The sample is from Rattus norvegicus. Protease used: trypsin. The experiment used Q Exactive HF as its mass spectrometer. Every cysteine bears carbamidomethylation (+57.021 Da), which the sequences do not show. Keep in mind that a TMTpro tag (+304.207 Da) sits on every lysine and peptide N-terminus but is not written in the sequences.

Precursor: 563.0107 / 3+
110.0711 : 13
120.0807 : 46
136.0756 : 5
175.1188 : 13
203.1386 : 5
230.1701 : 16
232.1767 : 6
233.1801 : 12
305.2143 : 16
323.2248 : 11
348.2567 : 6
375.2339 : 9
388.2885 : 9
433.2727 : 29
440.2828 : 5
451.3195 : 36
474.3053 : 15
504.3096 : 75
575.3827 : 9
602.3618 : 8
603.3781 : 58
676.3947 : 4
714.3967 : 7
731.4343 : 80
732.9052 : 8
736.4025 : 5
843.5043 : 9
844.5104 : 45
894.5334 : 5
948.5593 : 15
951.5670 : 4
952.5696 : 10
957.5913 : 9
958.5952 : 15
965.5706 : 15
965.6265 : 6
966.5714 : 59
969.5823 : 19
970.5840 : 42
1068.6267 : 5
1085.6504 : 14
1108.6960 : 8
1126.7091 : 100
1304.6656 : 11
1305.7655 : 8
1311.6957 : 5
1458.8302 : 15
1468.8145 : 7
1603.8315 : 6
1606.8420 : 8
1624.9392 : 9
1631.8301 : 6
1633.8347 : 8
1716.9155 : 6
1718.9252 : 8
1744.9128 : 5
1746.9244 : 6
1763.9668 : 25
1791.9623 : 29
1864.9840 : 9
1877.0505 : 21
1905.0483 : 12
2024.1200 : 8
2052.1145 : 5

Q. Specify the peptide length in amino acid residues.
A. Residues: 12.

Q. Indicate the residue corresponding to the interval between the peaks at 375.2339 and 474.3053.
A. Taking the difference yields 99.0714, in agreement with valine (V), residue mass 99.0684.

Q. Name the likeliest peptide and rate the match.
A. QAVQILQQVTVR, almost certain, 99%

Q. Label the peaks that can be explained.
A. y1 175.12, intact tag 305.21, y3 375.23, b1 433.27, y4 474.31, b2 504.31, a3 575.38, y5 602.36, b3 603.38, b4 731.43, y7 843.50, b7-NH3 1068.63

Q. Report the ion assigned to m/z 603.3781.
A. The identity of the m/z 603.3781 peak is b3: the first 3 residues (QAV), charge 1+.

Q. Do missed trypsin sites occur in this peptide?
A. No missed cleavages.

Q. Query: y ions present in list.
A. y1, y3, y4, y5 and y7.

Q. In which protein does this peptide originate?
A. Endophilin-A1 (Sh3gl2, O35179), residues 228 to 239.